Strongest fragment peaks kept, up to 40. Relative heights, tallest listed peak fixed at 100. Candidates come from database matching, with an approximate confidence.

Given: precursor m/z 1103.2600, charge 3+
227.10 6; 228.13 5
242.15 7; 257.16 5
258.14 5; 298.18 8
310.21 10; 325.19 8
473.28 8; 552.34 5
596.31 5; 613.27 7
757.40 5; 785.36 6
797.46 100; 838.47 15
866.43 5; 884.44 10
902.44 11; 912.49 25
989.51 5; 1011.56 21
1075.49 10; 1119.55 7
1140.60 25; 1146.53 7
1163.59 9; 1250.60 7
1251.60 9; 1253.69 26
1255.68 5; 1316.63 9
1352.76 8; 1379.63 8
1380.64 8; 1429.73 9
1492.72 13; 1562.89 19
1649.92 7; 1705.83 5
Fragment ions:
228.13 NI internal
242.15 IQ internal
257.16 y2-NH3
298.18 LSP internal
310.21 PLV internal
325.19 PNI internal
473.28 y4
552.34 PLVLE internal
613.27 b8-H2O
785.36 b10-H2O
797.46 y7
884.44 b11-H2O
902.44 b11
912.49 y8
1011.56 y9
1140.60 y10
1253.69 y11
1352.76 y12
1562.89 y14
1649.92 y15
Best hit: GASGMGGITAVTVNQSLLSPLVLEVDPNIQAVR via the M+1 peak (prob. 35%); alternatively GASGMGGITAVTVN[Deamidated]QSLLSPLVLEVDPNIQAVR (prob. 30%); alternatively GASGMGGITAVTVNQ[Deamidated]SLLSPLVLEVDPNIQAVR (prob. 20%)
From protein: Keratin, type II cytoskeletal 8 (KRT8, P05787); Residues: 56-88; Measured neutral mass: 3306.758 Da (M+1 peak)

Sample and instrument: The sample was obtained from Homo sapiens. Sample conditions: material: colon mucosa biopsy (sigmoid); clinical group: ulcerative colitis (non-inflamed tissue); method: nanoLC C18, Q Exactive Plus, positive DDA, label-free. The method of fragmentation was HCD.